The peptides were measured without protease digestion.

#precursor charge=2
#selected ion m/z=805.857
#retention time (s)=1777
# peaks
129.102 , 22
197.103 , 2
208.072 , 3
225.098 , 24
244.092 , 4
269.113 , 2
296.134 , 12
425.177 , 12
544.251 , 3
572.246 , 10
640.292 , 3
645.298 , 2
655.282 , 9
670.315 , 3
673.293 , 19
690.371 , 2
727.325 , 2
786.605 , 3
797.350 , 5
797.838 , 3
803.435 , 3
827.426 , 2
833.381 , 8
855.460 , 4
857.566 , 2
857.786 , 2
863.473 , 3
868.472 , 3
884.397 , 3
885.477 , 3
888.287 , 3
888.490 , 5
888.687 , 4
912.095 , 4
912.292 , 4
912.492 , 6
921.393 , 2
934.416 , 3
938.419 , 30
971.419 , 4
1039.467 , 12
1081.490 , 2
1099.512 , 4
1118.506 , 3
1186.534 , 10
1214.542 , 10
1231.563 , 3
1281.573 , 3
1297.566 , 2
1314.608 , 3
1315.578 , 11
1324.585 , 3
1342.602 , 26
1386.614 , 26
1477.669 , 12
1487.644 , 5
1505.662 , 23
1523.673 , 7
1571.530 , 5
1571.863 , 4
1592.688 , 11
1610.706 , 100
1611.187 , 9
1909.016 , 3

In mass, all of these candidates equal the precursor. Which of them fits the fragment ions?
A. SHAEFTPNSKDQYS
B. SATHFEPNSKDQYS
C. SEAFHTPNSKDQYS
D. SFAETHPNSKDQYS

A
A count of matched b and y ions gives 19 for A, 13 for B, 14 for C and 12 for D.

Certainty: 0.99
Peak labels: 197.103 (a2) | 225.098 (b2) | 244.092 (internal-DQ) | 269.113 (y2) | 296.134 (b3) | 425.177 (b4) | 544.251 (a5) | 572.246 (b5) | 640.292 (y5) | 645.298 (a6) | 655.282 (b6-H2O) | 670.315 (internal-PNSKDQ) | 673.293 (b6) | 727.325 (y6) | 797.350 (precursor-NH3^2+) | 921.393 (y8-NH3) | 938.419 (y8) | 971.419 (b9) | 1039.467 (y9) | 1099.512 (b10) | 1186.534 (y10) | 1214.542 (b11) | 1297.566 (y11-H2O) | 1314.608 (a12) | 1315.578 (y11) | 1324.585 (b12-H2O) | 1342.602 (b12) | 1386.614 (y12) | 1477.669 (a13) | 1487.644 (b13-H2O) | 1505.662 (b13) | 1523.673 (y13) | 1610.706 (precursor)